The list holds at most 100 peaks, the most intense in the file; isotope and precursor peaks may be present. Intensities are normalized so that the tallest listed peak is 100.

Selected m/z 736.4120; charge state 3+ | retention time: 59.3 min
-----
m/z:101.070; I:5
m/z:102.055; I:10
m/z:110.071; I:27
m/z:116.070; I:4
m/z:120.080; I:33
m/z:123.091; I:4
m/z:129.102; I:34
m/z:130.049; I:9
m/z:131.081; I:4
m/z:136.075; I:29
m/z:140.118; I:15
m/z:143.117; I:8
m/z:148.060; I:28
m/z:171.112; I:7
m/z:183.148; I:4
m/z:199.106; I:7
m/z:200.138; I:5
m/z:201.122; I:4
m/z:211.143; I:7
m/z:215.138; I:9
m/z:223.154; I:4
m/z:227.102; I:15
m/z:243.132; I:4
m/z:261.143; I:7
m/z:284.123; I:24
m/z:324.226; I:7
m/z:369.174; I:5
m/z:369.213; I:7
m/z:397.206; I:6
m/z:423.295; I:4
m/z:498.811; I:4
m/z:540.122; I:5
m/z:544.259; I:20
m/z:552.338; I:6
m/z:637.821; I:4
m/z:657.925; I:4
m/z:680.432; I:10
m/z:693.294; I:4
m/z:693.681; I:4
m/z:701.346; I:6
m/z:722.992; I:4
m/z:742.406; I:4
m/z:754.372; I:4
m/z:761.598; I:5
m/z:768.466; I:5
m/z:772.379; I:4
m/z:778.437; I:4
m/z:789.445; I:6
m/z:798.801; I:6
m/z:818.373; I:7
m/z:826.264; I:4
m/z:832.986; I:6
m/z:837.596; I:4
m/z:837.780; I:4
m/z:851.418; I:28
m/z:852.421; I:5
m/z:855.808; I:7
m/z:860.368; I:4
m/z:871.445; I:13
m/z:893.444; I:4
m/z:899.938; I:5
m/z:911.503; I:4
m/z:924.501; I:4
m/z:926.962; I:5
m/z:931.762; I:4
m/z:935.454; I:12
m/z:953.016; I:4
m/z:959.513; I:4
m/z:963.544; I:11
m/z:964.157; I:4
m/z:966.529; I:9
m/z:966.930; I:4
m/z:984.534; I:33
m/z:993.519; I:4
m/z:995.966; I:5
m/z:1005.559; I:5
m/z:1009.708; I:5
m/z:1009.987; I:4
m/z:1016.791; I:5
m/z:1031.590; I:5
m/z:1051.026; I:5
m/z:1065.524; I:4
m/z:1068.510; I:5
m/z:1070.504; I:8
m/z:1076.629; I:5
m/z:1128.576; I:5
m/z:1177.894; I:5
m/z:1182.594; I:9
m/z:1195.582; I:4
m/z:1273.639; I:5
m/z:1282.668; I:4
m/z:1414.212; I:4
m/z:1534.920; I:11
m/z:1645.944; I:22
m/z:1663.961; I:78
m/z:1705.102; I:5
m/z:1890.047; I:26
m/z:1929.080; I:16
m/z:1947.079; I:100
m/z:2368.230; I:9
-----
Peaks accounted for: 101.070 = imm(Q) | 102.055 = a1+ | 130.049 = y1-H2O+ | 143.117 = int IG-CO | 148.060 = y1+ | 171.112 = int IG | 183.148 = int PL-CO | 199.106 = int EP-CO | 201.122 = int TV | 211.143 = int PL | 215.138 = a2+ | 227.102 = int EP | 243.132 = b2+ | 261.143 = y2+ | 284.123 = int PEG | 324.226 = int PLL | 397.206 = int PEGI | 423.295 = int PLLV | 544.259 = y5+ | 552.338 = int PLLVE | 754.372 = b7-H2O+ | 772.379 = b7+ | 871.445 = b8+ | 966.529 = b9-H2O+ | 984.534 = b9+ | 1534.920 = b14+ | 1645.944 = b15-H2O+ | 1663.961 = b15+ | 1890.047 = b17+ | 1929.080 = b18-H2O+ | 1947.079 = b18+
Sequences that fit:
#1 EIGQKDTVIKPLLVEPEGIE | 0.90
Modifications: none
Formula: C99H167N23O33
Matched intensity: 51%
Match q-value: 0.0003
From protein: Pregnancy zone protein (LOC506828, F1MJK3)
Protein positions: 907-926
Taxon: Bos taurus

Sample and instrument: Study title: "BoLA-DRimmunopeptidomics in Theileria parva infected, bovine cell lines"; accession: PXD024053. The sample material stems from Bos taurus. Immunopeptidomics of Theileria parva-infected bovine lymphocyte cell lines with defined BoLA genotypes, to identify parasite peptides presented by BoLA-I and BoLA-DR as candidate T-cell antigens. These runs hold BoLA-DR (ILA-21) eluted peptides from individual cell lines, split into pooled odd and even HPLC fractions. There was no protease digestion in this experiment.